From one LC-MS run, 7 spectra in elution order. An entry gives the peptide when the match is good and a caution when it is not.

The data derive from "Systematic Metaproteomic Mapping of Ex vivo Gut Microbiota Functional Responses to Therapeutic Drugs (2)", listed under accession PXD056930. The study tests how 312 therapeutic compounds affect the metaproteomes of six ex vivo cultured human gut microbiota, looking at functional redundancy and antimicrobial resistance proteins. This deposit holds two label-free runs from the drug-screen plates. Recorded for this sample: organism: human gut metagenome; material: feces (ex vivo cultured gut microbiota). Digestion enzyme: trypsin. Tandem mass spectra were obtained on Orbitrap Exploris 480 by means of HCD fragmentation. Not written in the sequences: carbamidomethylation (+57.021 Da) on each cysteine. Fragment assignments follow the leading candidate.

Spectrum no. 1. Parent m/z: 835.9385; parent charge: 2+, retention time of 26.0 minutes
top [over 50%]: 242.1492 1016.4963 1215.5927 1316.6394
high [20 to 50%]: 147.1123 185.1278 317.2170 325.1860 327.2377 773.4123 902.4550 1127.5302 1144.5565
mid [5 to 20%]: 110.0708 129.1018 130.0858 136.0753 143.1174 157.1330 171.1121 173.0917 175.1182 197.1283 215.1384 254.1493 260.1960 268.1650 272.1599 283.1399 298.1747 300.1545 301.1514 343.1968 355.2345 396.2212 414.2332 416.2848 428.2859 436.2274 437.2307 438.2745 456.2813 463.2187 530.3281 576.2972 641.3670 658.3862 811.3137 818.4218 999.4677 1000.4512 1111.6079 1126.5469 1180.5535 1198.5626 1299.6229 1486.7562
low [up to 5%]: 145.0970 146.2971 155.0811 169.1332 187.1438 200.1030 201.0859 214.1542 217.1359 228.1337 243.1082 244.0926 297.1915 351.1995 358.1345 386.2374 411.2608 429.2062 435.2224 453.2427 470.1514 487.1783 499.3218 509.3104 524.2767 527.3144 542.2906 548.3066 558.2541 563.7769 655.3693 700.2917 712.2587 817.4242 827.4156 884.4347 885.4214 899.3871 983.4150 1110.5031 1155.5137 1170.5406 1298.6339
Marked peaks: none made
Match: unknown

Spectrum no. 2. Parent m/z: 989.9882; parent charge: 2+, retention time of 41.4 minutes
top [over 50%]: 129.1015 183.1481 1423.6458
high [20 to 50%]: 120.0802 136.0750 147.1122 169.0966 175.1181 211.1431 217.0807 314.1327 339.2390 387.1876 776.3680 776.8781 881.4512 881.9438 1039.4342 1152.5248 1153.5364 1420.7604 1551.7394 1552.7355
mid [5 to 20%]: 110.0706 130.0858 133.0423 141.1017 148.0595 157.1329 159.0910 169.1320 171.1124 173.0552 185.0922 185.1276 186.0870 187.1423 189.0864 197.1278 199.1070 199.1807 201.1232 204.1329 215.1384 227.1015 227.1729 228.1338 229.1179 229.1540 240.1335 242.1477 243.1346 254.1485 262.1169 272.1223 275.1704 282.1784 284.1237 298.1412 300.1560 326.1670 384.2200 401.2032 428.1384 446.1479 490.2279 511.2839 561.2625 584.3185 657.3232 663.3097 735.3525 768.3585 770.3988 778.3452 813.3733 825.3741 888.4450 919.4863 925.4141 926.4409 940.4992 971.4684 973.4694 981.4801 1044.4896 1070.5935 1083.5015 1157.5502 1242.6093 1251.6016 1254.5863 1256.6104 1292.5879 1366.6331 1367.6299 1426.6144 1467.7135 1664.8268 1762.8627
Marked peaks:
1423.6458 y12
175.1181 y1
314.1327 b3
1552.7355 y13 M+1
1153.5364 y9 M+1
217.0807 b2
881.4512 y15^2
1152.5248 y9
339.2390 internal PIK
1551.7394 y13
120.0802 F immonium
1039.4342 y8
776.3680 y13^2
1251.6016 y10
1367.6299 y11 M+1
663.3097 y5
925.4141 y7
1366.6331 y11
189.0864 a2
778.3452 y6
511.2839 internal PIKGD
490.2279 internal LNFD
1664.8268 y14
272.1223 internal GDV
Match: SEPIKGDVLNFDEVMER with an M+1 precursor
Conf.: 99%
Mods: none
Bonds covered: 12 of 16

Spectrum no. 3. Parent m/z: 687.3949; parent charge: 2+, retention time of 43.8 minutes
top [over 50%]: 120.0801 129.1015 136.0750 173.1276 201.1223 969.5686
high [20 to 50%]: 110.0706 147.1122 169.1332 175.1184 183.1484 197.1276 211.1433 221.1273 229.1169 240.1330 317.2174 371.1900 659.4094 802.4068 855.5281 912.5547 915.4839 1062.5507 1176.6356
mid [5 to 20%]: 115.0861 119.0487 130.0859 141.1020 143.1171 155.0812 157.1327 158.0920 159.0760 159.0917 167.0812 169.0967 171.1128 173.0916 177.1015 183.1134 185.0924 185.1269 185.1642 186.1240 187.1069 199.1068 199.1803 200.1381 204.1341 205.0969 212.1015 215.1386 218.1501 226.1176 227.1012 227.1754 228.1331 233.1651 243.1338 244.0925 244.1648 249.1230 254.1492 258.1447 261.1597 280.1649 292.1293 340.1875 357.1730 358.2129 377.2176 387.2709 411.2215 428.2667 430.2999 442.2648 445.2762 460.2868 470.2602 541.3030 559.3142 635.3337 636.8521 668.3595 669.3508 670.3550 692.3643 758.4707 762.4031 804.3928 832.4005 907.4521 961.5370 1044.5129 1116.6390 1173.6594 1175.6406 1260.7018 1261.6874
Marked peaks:
120.0801 F immonium
175.1184 y1
1062.5507 y9
197.1276 b2
169.1332 a2
802.4068 y7
1176.6356 y10 M+1
915.4839 y8
1175.6406 y10
358.2129 internal PLF
559.3142 y5
670.3550 y6-H2O
387.2709 y3
357.1730 internal INE
636.8521 y11^2
158.0920 y1-NH3
541.3030 y5-H2O
Match: VPLFINEGDVLR with an M+2 precursor
Conf.: 90%
Mods: none
Bonds covered: 8 of 11

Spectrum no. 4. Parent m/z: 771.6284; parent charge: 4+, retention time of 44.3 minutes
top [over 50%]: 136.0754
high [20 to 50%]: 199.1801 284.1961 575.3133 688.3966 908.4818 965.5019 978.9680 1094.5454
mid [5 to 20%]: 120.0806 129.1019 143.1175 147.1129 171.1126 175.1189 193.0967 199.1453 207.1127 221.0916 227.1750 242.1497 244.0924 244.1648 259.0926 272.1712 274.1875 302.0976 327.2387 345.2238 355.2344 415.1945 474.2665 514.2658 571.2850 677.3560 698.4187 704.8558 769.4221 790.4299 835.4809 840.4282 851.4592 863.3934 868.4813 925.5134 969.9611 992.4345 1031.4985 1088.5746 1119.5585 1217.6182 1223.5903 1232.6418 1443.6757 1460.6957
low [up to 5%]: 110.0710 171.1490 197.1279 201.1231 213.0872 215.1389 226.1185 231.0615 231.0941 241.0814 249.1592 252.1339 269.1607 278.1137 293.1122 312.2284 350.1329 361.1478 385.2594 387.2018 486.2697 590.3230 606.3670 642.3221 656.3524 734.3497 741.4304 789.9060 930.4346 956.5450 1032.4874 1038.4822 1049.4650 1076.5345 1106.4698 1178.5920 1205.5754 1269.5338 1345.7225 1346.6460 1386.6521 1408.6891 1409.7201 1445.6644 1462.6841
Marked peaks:
136.0754 Y immonium
175.1189 y1
704.8558 y12^2
835.4809 y7
272.1712 y2
302.0976 b3
698.4187 y6
840.4282 y15^2
1031.4985 b9
1408.6891 y12
789.9060 y14^2
1205.5754 y21-NH3^2
385.2594 y3
231.0615 b2
312.2284 internal VVL
656.3524 b6
110.0710 H immonium
1445.6644 b26-H2O^2
Match: DDALKLDPYNEETGITEDDIHDVVLPR with an M+1 precursor
Conf.: 85%
Mods: none
Bonds covered: 12 of 26

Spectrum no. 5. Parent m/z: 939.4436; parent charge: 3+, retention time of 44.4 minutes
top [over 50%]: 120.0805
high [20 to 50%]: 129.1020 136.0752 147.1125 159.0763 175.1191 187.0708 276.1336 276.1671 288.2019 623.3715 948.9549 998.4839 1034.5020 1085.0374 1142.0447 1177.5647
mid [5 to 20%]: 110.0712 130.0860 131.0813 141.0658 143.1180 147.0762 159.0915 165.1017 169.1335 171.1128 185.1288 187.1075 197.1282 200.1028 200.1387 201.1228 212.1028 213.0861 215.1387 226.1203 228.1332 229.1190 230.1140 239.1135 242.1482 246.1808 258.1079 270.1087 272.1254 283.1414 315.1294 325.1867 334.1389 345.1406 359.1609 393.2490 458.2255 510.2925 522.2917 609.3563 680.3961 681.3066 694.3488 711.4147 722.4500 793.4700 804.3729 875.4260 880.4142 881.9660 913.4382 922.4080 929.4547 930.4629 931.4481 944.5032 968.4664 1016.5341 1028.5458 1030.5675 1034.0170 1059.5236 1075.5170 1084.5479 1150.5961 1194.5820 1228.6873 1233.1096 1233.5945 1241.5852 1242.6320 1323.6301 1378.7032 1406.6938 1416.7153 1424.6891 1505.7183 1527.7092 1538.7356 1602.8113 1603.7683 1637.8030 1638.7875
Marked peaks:
120.0805 F immonium
136.0752 Y immonium
129.1020 y1-H2O
147.1125 y1
1177.5647 y22^2
159.0763 a2
948.9549 y17^2
187.0708 b2
1142.0447 y21^2
998.4839 y18^2
913.4382 y16^2
228.1332 internal VAG
1034.0170 y19^2
130.0860 y1-NH3
197.1282 y3^2
334.1389 b3
522.2917 y4
393.2490 y3
1527.7092 y13
246.1808 y2
315.1294 internal QAD
1241.5852 y23^2
242.1482 internal AVA
968.4664 b19^2
Match: GEFQADTAVAGLQAAYARDENDEFVK with an M+1 precursor
Conf.: 98%
Mods: none
Bonds covered: 14 of 25

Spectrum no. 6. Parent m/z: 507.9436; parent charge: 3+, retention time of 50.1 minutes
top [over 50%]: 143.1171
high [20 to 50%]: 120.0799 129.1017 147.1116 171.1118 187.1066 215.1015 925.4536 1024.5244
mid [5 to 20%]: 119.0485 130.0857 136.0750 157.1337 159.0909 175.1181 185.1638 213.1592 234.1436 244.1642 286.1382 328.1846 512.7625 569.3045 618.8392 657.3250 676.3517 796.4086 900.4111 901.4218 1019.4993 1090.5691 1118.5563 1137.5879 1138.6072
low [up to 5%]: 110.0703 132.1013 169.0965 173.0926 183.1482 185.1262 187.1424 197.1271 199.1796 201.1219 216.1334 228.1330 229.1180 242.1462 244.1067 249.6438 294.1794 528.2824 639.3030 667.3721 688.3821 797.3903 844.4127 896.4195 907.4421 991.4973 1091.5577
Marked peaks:
143.1171 a2
171.1118 b2
187.1066 internal VS
925.4536 y8
215.1015 internal VD
129.1017 y1-H2O
1024.5244 y9
147.1116 y1
234.1436 y2
676.3517 y12^2
185.1638 internal VL-CO
286.1382 b3
1137.5879 y10
569.3045 y10^2
328.1846 internal DVL
1090.5691 a10
130.0857 y1-NH3
213.1592 internal VL
1118.5563 b10
512.7625 y9^2
796.4086 y7
618.8392 y11^2
201.1219 internal VE-CO
216.1334 y2-H2O
229.1180 internal VE
907.4421 y8-H2O
169.0965 internal VS-H2O
242.1462 internal LQ
Match: AVDVLVEELQAVSK with a sodium ion in place of a proton (+21.982 Da) (unlocalised)
Conf.: 90%

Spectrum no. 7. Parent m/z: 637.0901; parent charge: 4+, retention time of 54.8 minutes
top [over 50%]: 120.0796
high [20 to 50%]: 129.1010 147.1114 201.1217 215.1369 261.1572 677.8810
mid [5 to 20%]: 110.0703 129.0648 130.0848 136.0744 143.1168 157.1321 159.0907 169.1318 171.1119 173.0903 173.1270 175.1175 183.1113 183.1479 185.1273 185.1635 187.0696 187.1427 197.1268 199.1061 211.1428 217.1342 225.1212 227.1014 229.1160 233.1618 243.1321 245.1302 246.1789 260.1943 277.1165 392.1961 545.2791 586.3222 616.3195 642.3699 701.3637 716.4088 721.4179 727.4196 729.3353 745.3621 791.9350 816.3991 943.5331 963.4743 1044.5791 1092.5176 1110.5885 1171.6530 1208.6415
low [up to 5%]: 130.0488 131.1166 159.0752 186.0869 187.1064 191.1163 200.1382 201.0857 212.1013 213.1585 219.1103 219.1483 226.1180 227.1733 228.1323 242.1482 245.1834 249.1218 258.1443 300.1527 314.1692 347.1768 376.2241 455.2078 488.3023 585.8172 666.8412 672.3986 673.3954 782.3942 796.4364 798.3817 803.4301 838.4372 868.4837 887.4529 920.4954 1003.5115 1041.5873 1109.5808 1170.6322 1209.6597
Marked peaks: none made
Match: none found